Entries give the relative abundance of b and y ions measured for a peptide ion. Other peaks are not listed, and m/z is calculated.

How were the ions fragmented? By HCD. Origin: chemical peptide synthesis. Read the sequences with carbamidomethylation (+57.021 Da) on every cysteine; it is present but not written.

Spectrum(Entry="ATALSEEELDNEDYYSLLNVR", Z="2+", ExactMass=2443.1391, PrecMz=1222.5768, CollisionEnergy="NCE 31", ions=[(173.0921, 13, "b2"), (175.1190, 44, "y1"), (244.1292, 36, "b3"), (274.1874, 32, "y2"), (357.2133, 21, "b4"), (388.2303, 90, "y3"), (444.2453, 12, "b5"), (501.3144, 79, "y4"), (573.2878, 11, "b6"), (614.3984, 42, "y5"), (701.4304, 100, "y6"), (831.3730, 19, "b8"), (864.4938, 67, "y7"), (944.4571, 5, "b9"), (1027.5571, 73, "y8"), (1059.4840, 4, "b10"), (1142.5841, 59, "y9"), (1271.6266, 31, "y10"), (1302.5696, 4, "b12"), (1385.6696, 59, "y11"), (1500.6965, 86, "y12"), (1613.7805, 52, "y13"), (1742.8231, 32, "y14"), (1871.8657, 18, "y15")])

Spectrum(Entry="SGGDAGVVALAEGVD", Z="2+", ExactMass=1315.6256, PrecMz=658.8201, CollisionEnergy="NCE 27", ions=[(134.0448, 36, "y1"), (233.1132, 40, "y2"), (290.1347, 22, "y3"), (419.1772, 37, "y4"), (490.2144, 28, "y5"), (544.2361, 71, "b7"), (603.2985, 21, "y6"), (643.3046, 56, "b8"), (714.3417, 51, "b9"), (827.4258, 69, "b10"), (898.4629, 38, "b11"), (1027.5055, 19, "b12"), (1084.5270, 100, "b13")])

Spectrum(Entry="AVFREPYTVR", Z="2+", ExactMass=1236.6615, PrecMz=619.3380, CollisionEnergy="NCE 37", ions=[(171.1128, 29, "b2"), (175.1190, 99, "y1"), (274.1874, 7, "y2"), (318.1792, 5, "y5++"), (318.1812, 5, "b3"), (350.6925, 2, "b6++"), (375.2350, 8, "y3"), (382.7005, 2, "y6++"), (460.7511, 8, "y7++"), (474.2823, 20, "b4"), (482.7480, 2, "b8++"), (534.2853, 7, "y8++"), (538.2984, 6, "y4"), (583.8195, 2, "y9++"), (603.3250, 28, "b5"), (635.3511, 100, "y5"), (700.3777, 4, "b6"), (764.3937, 42, "y6"), (863.4410, 25, "b7"), (964.4887, 30, "b8"), (1063.5571, 13, "b9")])

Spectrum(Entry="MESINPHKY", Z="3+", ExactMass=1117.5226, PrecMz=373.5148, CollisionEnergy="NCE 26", ions=[(182.0812, 100, "y1"), (261.0904, 26, "b2"), (272.6476, 25, "y4++"), (310.1761, 37, "y2"), (329.6690, 14, "y5++"), (348.1224, 14, "b3"), (429.7271, 63, "y7++"), (447.2350, 54, "y3"), (494.2484, 48, "y8++"), (544.2878, 84, "y4"), (658.3307, 51, "y5"), (771.4148, 9, "y6")])

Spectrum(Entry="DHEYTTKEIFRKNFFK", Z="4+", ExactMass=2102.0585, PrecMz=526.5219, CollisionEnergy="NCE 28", ions=[(147.1128, 47, "y1"), (253.0931, 77, "b2"), (294.1812, 9, "y2"), (382.1357, 24, "b3"), (452.9311, 18, "y10+++"), (474.2334, 5, "b11+++"), (486.6136, 12, "y11+++"), (493.7822, 15, "y7++"), (502.7196, 9, "b8++"), (520.2962, 40, "y12+++"), (545.1990, 15, "b4"), (550.3242, 35, "y8++"), (559.2617, 5, "b9++"), (574.6506, 21, "y13+++"), (603.9688, 11, "b14+++"), (614.8455, 100, "y9++"), (617.6649, 52, "y14+++"), (646.2467, 12, "b5"), (652.9916, 58, "b15+++"), (663.3511, 11, "y15+++"), (678.8929, 34, "y10++"), (729.4168, 13, "y11++"), (779.9407, 8, "y12++")])

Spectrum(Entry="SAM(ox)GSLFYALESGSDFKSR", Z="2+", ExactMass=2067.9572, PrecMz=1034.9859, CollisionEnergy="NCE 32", ions=[(159.0764, 3, "b2"), (175.1190, 15, "y1"), (262.1510, 13, "y2"), (306.1118, 4, "b3"), (363.1333, 11, "b4"), (390.2459, 9, "y3"), (450.1653, 12, "b5"), (537.3143, 32, "y4"), (563.2494, 10, "b6"), (652.3413, 3, "y5"), (680.3306, 3, "y12++"), (710.3178, 10, "b7"), (739.3734, 7, "y6"), (753.8648, 4, "y13++"), (796.3948, 26, "y7"), (810.4069, 4, "y14++"), (873.3811, 9, "b8"), (882.4336, 15, "y16++"), (883.4268, 77, "y8"), (944.4182, 9, "b9"), (955.9513, 19, "y17++"), (1012.4694, 70, "y9"), (1125.5535, 68, "y10"), (1196.5906, 100, "y11"), (1359.6539, 74, "y12"), (1506.7223, 48, "y13"), (1619.8064, 11, "y14")])

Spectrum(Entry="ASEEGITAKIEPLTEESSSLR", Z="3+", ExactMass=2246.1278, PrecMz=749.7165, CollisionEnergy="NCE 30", ions=[(159.0764, 34, "b2"), (175.1190, 35, "y1"), (288.1190, 19, "b3"), (417.1616, 13, "b4"), (462.2671, 13, "y4"), (549.2991, 73, "y5"), (559.7880, 38, "y10++"), (587.2672, 12, "b6"), (678.3417, 81, "y6"), (688.3148, 13, "b7"), (744.8989, 14, "y13++"), (780.4174, 23, "y14++"), (807.3843, 64, "y7"), (830.9412, 26, "y15++"), (908.4319, 100, "y8"), (915.9940, 23, "y17++"), (980.4733, 16, "b19++"), (1000.5309, 20, "b10"), (1021.5161, 28, "y9"), (1118.5688, 88, "y10"), (1129.5735, 38, "b11"), (1247.6113, 32, "y11"), (1360.6954, 20, "y12")])

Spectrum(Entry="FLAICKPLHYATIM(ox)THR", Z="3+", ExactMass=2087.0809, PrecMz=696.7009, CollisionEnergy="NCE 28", ions=[(175.1190, 20, "y1"), (261.1598, 54, "b2"), (332.1969, 37, "b3"), (504.7502, 14, "y8++"), (540.8048, 13, "b9++"), (573.2797, 22, "y9++"), (678.3481, 27, "y11++"), (742.3956, 30, "y12++"), (774.3927, 13, "y6"), (822.4109, 54, "y13++"), (845.4298, 23, "y7"), (878.9529, 31, "y14++"), (914.4715, 100, "y15++"), (971.0135, 15, "y16++"), (1008.4931, 16, "y8"), (1080.6023, 16, "b9"), (1355.6888, 12, "y11")])

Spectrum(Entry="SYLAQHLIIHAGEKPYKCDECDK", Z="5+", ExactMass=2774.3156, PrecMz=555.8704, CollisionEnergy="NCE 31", ions=[(147.1128, 31, "y1"), (251.1026, 89, "b2"), (262.1397, 8, "y2"), (422.1704, 6, "y3"), (477.6864, 8, "y7++"), (579.5837, 54, "y14+++"), (607.7444, 22, "y9++"), (617.2784, 28, "y15+++"), (654.9731, 27, "y16+++"), (671.7919, 14, "y10++"), (692.6678, 38, "y17+++"), (738.3541, 100, "y18+++"), (764.8240, 40, "y12++"), (781.0403, 14, "y19+++"), (800.3425, 69, "y13++"), (804.7194, 35, "y20+++"), (826.2706, 20, "y6"), (868.8720, 33, "y14++"), (925.4140, 17, "y15++"), (954.3655, 8, "y7"), (981.9561, 11, "y16++"), (1214.4817, 19, "y9")])

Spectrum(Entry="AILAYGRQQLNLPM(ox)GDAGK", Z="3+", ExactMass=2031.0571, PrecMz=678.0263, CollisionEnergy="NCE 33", ions=[(147.1128, 100, "y1"), (185.1284, 79, "b2"), (204.1343, 15, "y2"), (275.1714, 25, "y3"), (298.2125, 48, "b3"), (346.1576, 16, "y7++"), (369.2496, 17, "b4"), (447.2198, 13, "y5"), (691.3079, 94, "y7"), (750.8830, 22, "y14++"), (804.3920, 9, "y8"), (832.4147, 52, "y15++"), (867.9332, 63, "y16++"), (918.4349, 11, "y9"), (924.4753, 60, "y17++"), (1001.5527, 10, "b9")])

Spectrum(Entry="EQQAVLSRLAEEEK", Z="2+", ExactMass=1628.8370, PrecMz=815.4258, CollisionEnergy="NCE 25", ions=[(147.1128, 56, "y1"), (258.1085, 36, "b2"), (276.1554, 100, "y2"), (386.1670, 27, "b3"), (405.1980, 62, "y3"), (457.2041, 36, "b4"), (534.2406, 44, "y4"), (556.2725, 29, "b5"), (605.2777, 23, "y5"), (613.3304, 6, "b11++"), (622.8459, 8, "y11++"), (669.3566, 14, "b6"), (677.8517, 17, "b12++"), (686.8752, 50, "y12++"), (718.3618, 14, "y6"), (742.3730, 28, "b13++"), (750.9045, 58, "y13++"), (756.3887, 12, "b7"), (874.4629, 11, "y7"), (912.4897, 14, "b8"), (961.4949, 60, "y8"), (1025.5739, 22, "b9"), (1074.5790, 86, "y9"), (1096.6110, 42, "b10"), (1173.6473, 41, "y10"), (1225.6536, 63, "b11"), (1244.6844, 46, "y11"), (1354.6962, 80, "b12"), (1372.7430, 25, "y12"), (1483.7388, 48, "b13")])

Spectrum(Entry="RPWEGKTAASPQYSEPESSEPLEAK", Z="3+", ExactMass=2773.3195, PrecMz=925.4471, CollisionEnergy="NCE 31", ions=[(147.1128, 3, "y1"), (218.1499, 4, "y2"), (347.1925, 3, "y3"), (542.7803, 3, "b10++"), (543.7693, 2, "y10++"), (557.3293, 17, "y5"), (655.3360, 4, "b12++"), (736.8677, 3, "b13++"), (844.9050, 3, "b15++"), (845.8940, 2, "y15++"), (860.4360, 5, "y8"), (926.4843, 100, "b8"), (997.5214, 2, "b9"), (1084.5535, 6, "b10"), (1086.5314, 24, "y10"), (1302.6060, 5, "y12"), (1309.6165, 2, "y24++"), (1465.6693, 3, "y13"), (1690.7806, 2, "y15")])